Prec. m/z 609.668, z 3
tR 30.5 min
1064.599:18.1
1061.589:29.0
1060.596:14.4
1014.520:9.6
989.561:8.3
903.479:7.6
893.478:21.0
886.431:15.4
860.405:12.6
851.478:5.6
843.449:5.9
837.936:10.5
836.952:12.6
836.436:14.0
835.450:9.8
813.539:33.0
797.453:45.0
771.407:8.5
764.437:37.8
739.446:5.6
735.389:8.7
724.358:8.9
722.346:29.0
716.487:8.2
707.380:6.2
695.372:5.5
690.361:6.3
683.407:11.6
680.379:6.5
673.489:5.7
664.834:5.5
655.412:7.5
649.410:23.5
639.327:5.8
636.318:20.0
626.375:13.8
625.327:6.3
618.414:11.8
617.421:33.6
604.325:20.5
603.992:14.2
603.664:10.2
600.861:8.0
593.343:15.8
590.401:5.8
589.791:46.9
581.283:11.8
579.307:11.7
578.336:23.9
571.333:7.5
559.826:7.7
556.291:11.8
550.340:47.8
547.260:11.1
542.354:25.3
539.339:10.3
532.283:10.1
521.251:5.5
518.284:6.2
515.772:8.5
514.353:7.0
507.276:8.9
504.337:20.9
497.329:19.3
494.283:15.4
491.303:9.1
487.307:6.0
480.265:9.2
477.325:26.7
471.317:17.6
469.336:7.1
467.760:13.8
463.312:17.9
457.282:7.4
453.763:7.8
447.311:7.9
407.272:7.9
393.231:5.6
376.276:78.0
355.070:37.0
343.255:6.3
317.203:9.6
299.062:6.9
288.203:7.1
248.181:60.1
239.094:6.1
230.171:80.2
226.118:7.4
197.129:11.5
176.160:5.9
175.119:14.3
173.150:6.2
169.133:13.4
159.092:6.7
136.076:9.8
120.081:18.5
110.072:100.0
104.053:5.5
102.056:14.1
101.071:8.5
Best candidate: [TMT6plex]-GPLWNHEDVSSK[TMT6plex]
Match confidence: secure, 99%
Other possibilities: none found
Modifications: a TMT 6/10/11-plex tag on the N-terminus and a TMT 6/10/11-plex tag on K12; Molecular formula: C76[13C]8H129N19[15N]2O24; Monoisotopic mass: 1825.9728 Da; Matched intensity: 41%; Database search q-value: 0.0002; Precursor neutral mass: 1825.982 Da; Order not shown by the fragments: G1-L3
Fragment assignments: imm H 110.07, cleaved tag 230.17, y1 376.28, y3 550.34, b8²⁺ 589.79, b5 797.45, y5 764.44, y4 649.41, y6 893.48, precursor-NH3³⁺ 13C 604.33, b3 497.33, y2 463.31, precursor-NH3³⁺ 603.99, imm E 102.06, b6²⁺ 467.76, b8-NH3²⁺ 581.28, b4 683.41, precursor-H2O³⁺ 603.66, b7²⁺ 532.28, y7²⁺ 515.77, a4 655.41, a3 469.34, imm W 159.09, b9²⁺ 639.33

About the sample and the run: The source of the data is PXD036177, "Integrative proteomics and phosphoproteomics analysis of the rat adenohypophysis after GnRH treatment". The biological material was derived from Rattus norvegicus. Experimental condition: material: adenohypophysis; multiplexed conditions: negative control and GnRH (gonadorelin) treated. Enzymatic digestion was performed using trypsin. Instrument used: Q Exactive HF. Fragmentation used: HCD.